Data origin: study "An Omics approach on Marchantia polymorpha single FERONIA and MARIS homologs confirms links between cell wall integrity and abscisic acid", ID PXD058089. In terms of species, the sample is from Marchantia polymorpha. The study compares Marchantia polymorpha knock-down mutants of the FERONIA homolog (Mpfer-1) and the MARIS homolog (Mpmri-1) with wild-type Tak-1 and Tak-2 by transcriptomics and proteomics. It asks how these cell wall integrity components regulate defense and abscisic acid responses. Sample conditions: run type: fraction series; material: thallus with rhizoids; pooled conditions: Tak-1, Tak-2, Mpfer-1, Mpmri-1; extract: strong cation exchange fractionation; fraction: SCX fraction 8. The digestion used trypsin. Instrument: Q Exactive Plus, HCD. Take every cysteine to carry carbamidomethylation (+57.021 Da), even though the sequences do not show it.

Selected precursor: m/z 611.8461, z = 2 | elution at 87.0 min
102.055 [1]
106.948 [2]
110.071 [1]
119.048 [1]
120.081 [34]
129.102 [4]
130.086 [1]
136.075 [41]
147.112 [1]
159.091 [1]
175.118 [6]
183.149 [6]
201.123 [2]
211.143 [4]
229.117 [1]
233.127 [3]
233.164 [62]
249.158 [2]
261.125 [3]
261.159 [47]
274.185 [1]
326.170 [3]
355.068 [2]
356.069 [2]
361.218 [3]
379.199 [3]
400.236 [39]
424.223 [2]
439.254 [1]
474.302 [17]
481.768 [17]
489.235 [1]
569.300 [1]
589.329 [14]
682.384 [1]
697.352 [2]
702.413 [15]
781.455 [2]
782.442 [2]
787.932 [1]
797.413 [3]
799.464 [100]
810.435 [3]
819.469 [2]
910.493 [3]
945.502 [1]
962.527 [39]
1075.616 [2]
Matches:
1. FLYPLDLSVR (prob. 0.99)
Formula: C59H91N13O15 | Theoretical neutral mass: 1221.6758 Da | Error: +1.5 ppm | Explained intensity: 92% | Source protein: formate--tetrahydrofolate ligase (Mp_7g15390, A0AAF6BZV5) | Location: 514-523 | Observed mass: 1221.678 Da | Residues the ladder does not order: none
Annotated peaks:
mz,ion
120.081,imm. F
136.075,imm. Y
175.118,y(1)
183.149,int. PL-28
201.123,int. LS
211.143,int. PL
229.117,int. LD
233.127,int. YP-28
233.164,a(2)
261.125,int. YP
261.159,b(2)
274.185,y(2)
326.170,int. PLD
361.218,y(3)
400.236,y(7)^2+
424.223,b(3)
439.254,int. PLDL
474.302,y(4)
481.768,y(8)^2+
489.235,int. YPLD
589.329,y(5)
702.413,y(6)
781.455,y(7)-18
782.442,y(7)-17
799.464,y(7)
945.502,y(8)-17
962.527,y(8)
1075.616,y(9)